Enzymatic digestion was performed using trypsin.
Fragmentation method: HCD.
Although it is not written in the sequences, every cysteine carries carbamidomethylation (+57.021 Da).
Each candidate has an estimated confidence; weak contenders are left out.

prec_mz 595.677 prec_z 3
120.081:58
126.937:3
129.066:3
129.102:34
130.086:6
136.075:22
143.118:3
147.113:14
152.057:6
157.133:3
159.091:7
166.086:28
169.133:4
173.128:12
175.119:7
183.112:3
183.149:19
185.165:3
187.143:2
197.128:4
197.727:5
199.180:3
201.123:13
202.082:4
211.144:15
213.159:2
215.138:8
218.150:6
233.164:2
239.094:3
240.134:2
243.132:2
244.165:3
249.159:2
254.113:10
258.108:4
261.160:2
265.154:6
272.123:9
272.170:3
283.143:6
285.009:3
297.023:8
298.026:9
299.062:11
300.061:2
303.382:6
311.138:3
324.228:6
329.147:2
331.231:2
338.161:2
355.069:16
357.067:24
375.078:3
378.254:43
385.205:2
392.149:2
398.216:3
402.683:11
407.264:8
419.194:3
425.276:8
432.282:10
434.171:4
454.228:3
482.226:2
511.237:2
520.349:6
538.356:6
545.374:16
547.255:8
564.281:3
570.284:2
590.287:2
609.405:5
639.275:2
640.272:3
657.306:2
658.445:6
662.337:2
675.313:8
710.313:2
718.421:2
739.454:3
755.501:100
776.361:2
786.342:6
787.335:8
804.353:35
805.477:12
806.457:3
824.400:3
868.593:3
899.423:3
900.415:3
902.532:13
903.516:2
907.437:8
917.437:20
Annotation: 147.11 [y_1] | 218.15 [y_2] | 331.23 [y_3] | 432.28 [y_4] | 545.37 [y_5] | 658.45 [y_6] | 755.50 [y_7] | 378.25 [y_7++] | 868.59 [y_8] | 201.12 [b_2] | 419.19 [b_4] | 547.26 [b_5] | 675.31 [b_6] | 804.35 [b_7] | 917.44 [b_8] | 129.10 [y_1-H2O] | 130.09 [y_1-NH3] | 183.11 [b_2-H2O] | 657.31 [b_6-H2O] | 786.34 [b_7-H2O] | 787.34 [b_7-NH3] | 899.42 [b_8-H2O] | 900.42 [b_8-NH3] | 173.13 [a_2] | 776.36 [a_7] | 324.23 [internal LIP] | 425.28 [internal PILT] | 434.17 [internal SM[+15.9949]AQ] | 538.36 [internal PILTL]
Assignment: ISM[+15.9949]AQQELIPILTLAK
Match probability: 50%
Not ruled out: ISM[+15.9949]AQQELIPILTIAK (50%)
Measured neutral mass: 1784.009 Da